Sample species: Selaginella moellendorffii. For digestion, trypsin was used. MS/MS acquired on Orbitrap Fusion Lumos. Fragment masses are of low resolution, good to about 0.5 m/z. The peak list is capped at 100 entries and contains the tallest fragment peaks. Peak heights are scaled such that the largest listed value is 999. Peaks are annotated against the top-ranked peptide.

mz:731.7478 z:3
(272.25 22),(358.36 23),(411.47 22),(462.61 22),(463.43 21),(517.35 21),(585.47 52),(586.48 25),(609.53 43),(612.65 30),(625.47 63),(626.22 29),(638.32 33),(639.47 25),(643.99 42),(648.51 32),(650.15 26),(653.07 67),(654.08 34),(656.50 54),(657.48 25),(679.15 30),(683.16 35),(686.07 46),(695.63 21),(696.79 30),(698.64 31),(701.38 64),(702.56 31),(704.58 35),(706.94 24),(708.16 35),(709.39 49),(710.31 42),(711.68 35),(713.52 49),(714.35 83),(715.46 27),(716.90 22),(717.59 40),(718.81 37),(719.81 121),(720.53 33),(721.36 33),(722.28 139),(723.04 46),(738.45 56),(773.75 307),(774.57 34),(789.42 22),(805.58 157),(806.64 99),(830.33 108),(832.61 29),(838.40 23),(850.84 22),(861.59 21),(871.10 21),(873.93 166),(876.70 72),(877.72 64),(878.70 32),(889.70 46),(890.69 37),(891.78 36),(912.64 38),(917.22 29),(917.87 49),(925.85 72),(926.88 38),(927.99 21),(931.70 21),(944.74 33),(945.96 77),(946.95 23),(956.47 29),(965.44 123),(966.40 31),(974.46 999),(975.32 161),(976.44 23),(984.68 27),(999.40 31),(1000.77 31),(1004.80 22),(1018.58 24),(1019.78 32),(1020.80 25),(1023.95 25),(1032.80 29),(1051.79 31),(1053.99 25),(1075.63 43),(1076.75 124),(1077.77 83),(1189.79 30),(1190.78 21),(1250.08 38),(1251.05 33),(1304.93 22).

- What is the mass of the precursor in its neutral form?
  2192.222 Da = 3 × (m/z − 1.00728).

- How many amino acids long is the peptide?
  The peptide is 21 residues long.

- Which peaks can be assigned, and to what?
  - y14^2+, 773.75
- y15^2+, 830.33
- y16^2+, 873.93
- y19-H2O^2+ or y19-NH3^2+, 965.44
- y19^2+, 974.46

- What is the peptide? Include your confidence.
  1) FVGGSSLAPQPVQPLETIKPK (prob. 0.99)